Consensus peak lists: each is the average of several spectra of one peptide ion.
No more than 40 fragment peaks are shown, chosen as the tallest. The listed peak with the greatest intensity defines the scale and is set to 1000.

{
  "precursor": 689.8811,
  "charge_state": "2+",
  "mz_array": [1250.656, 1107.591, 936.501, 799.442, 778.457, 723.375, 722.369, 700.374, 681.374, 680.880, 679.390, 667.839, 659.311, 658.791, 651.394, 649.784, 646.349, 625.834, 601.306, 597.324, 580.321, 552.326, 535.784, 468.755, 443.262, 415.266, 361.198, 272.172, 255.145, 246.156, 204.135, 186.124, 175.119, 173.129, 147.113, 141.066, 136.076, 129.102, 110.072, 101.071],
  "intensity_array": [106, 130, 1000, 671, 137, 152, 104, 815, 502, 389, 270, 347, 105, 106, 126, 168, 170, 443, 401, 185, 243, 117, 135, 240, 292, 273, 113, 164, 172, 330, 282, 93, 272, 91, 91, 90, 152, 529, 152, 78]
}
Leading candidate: KGSGIHVVSNQPR
Estimated confidence: firm
Calculated monoisotopic mass: 1377.7477 Da
Share of listed intensity explained: 71%
Cleavages seen: 8 of 12
Residues the ladder does not order: S3-I5, S9-Q11
What each peak is: 101.071 Imm-Q | 110.072 Imm-H | 175.119 y1 | 186.124 b2 | 255.145 b3-18 | 272.172 y2 | 415.266 a5 | 443.262 b5 | 468.755 y8^2+ | 552.326 a6 | 580.321 b6 | 597.324 y11^2+ | 601.306 y5 | 625.834 y12^2+ | 651.394 a7 | 679.390 b7 | 680.880 precursor-18^2+ | 681.374 precursor-17^2+ | 700.374 y6 | 778.457 b8 | 799.442 y7 | 936.501 y8 | 1107.591 b11 | 1250.656 y12

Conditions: Sample from Escherichia coli. Peptides were fragmented with HCD.